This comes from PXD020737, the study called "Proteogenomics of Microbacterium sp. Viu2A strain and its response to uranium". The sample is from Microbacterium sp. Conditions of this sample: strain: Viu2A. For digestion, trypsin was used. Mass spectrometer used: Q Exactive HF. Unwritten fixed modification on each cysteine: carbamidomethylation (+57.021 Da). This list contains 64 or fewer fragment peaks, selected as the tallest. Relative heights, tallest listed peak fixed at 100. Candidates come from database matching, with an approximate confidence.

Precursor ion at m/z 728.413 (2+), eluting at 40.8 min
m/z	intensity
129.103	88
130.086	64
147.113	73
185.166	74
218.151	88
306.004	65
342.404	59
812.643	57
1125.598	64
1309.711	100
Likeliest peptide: VIGVSRDEPATLAK [0.60]
Measured neutral mass: 1454.811 Da
Ion assignments:
mz,ion
1309.711,b13
129.103,y1-H2O
218.151,y2
185.166,a2
147.113,y1
130.086,y1-NH3
1125.598,b11